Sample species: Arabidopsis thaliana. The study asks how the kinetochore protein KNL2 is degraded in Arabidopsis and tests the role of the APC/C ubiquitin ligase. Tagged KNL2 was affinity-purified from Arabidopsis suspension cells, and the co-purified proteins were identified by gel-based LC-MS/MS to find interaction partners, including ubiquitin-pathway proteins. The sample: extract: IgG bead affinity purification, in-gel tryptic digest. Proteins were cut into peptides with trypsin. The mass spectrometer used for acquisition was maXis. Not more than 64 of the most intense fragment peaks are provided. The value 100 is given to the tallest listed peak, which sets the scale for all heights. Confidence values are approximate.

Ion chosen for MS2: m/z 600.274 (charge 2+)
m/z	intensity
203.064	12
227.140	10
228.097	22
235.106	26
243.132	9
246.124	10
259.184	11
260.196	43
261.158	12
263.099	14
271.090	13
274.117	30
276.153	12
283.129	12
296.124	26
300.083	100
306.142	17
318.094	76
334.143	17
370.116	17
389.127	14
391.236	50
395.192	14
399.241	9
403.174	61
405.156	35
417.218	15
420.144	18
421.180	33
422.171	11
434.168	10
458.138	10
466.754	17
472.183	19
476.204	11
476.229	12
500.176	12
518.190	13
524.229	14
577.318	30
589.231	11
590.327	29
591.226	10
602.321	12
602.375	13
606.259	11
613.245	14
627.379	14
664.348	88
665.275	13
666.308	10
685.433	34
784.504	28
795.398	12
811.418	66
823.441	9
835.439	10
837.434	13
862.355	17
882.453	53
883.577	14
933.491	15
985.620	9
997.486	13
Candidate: DSDAFSWMLK
Estimated confidence: firm, 99%
Runners-up: none
Modifications: none | Matched intensity: 43% | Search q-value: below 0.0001 | Measured neutral mass: 1198.533 Da | Residues whose order the peaks leave open: D1-S2, L9-K10
Peak annotations: {"y2 +LK": 260.196, "y3 +M": 391.236, "y4 +W": 577.318, "y5 +S": 664.348, "y6 +F": 811.418, "y7 +A": 882.453, "y8 +D": 997.486, "b2 +DS": 203.064, "b3 +D": 318.094, "b4 +A": 389.127, "b3-H2O": 300.083, "b5-H2O": 518.190, "AFS internal": 306.142, "SWM internal": 405.156}